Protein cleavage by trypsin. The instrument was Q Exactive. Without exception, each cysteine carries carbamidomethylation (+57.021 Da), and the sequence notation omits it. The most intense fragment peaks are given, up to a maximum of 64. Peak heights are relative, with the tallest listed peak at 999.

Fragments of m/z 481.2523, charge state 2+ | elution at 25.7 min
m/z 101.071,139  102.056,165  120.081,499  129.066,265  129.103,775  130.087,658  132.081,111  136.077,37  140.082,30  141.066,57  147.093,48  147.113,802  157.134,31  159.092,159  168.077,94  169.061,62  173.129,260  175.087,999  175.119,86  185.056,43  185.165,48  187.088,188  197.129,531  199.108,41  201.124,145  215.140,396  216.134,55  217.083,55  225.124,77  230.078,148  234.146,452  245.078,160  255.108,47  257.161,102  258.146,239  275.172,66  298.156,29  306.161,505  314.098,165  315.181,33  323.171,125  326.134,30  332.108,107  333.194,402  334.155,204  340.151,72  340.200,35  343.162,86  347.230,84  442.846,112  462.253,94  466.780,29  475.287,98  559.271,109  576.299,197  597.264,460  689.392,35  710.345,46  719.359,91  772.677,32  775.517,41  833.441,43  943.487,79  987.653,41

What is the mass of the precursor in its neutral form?
The value is 960.490 Da, the product of (m/z − 1.00728) and 2.

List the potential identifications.
#1 QGSLNDLSK - 99%

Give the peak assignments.
147.113	y(1)
234.146	y(2)
347.230	y(3)
462.253	y(4)
576.299	y(5)
689.392	y(6)
833.441	y(8)
129.103	y(1)-H2O
130.087	y(1)-NH3
216.134	y(2)-H2O
559.271	y(5)-NH3
168.077	b(2)-H2O
169.061	b(2)-NH3
255.108	b(3)-H2O
597.264	b(6)-H2O
710.345	b(7)-H2O
101.071	a(1)
258.146	int GSL
343.162	int LND

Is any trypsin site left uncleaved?
Missed sites: 0.

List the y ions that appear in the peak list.
y1, y2, y3, y4, y5, y6 and y8.